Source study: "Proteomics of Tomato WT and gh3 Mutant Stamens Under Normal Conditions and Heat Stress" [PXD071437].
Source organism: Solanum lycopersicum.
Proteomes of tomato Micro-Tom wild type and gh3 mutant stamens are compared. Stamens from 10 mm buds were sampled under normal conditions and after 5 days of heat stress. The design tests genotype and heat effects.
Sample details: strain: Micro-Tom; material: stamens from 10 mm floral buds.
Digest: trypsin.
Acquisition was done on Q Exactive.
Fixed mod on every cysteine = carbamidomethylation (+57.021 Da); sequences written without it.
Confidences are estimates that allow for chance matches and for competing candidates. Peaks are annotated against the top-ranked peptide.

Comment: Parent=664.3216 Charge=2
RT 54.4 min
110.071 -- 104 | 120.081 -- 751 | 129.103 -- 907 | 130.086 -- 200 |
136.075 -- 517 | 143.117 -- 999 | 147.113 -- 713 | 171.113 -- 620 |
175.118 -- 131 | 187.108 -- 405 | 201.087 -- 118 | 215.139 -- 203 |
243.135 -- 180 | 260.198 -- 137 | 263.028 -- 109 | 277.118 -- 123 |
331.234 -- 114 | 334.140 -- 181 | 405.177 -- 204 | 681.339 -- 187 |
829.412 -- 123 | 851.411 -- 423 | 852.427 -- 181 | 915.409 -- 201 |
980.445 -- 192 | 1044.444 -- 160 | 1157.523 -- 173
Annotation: 147.113 -> y1 +K, 681.339 -> y5, 915.409 -> y7 +SM(+15.99), 1044.444 -> y8 +E, 1157.523 -> y9 +L, 171.113 -> b2 +AV, 129.103 -> y1-H2O, 130.086 -> y1-NH3, 851.411 -> y7-CH4SO, 980.445 -> y8-CH4SO, 143.117 -> a2, 215.139 -> internal LE-CO, 243.135 -> internal LE, 120.081 -> imm(F)
Peptide call: AVLESM(+15.99)CFQVK
Assignment confidence: confident, 99%
Molecular formula: C57H94N14O18S2; Precursor mass error: -1.9 ppm; Backbone bonds with an ion: 5 of 10; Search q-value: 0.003; Source protein: glycerol kinase (LOC101259139, A0A3Q7FRX8); Species: Solanum lycopersicum; Precursor neutral mass: 1326.629 Da; Residues the ladder does not order: A1-V2, S5-M6, C7-V10